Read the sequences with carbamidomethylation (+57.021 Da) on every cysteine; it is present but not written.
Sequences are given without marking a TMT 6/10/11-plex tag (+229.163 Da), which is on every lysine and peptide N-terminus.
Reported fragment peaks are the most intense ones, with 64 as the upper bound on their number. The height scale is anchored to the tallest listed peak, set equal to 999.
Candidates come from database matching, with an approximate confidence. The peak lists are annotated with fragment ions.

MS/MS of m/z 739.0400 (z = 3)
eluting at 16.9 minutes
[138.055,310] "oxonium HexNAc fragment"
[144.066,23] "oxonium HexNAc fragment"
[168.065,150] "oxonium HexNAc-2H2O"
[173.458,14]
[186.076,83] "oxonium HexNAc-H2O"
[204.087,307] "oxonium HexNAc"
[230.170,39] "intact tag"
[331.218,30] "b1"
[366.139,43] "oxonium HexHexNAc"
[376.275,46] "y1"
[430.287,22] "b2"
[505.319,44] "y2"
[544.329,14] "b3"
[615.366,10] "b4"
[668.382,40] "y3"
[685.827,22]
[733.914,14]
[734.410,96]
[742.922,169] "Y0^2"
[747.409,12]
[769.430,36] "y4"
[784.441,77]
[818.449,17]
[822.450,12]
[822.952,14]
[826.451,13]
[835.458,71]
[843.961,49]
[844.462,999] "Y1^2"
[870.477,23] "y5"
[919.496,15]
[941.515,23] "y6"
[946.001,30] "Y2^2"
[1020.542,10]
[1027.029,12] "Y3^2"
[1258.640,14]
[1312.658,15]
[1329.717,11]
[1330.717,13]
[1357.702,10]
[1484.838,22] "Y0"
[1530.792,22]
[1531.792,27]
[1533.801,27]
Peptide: TVN(HexNAc2Hex2)ATTYEK - strong
Modified residues: an N-glycan of composition HexNAc2Hex2 on N3 | Monoisotopic mass: 2214.0932 Da | Error: +2.2 ppm | Cleavages seen: 8 of 8 | Protein match: Equatorin (EQTN, Q9NQ60) | Measured neutral mass: 2214.098 Da

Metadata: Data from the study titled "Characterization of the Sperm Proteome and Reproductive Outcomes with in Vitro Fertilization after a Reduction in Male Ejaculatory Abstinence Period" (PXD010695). Species: Homo sapiens. Enzyme: trypsin. Acquisition: HCD on Orbitrap Fusion.